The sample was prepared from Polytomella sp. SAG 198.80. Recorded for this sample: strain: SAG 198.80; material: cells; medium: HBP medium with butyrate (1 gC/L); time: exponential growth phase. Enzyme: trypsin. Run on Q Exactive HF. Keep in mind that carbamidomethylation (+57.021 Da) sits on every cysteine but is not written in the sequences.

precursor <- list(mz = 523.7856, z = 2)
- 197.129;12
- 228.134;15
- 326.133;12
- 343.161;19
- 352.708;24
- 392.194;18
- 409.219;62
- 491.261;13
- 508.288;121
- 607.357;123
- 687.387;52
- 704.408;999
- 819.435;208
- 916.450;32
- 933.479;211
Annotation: y3 409.219 | y4 508.288 | y5 607.357 | y6 704.408 | y6++ 352.708 | y7 819.435 | y8 933.479 | b2 228.134 | b3 343.161 | y3-NH3 392.194 | y4-NH3 491.261 | y6-NH3 687.387 | y8-NH3 916.450 | b3-NH3 326.133 | int. PV 197.129
Sequences that fit:
  INDPVVSFR - 99%
Mods: none | Chemical formula: C47H75N13O14 | Error: +1.0 ppm | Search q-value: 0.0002 | Measured neutral mass: 1045.557 Da | Order taken from the database: S7-R9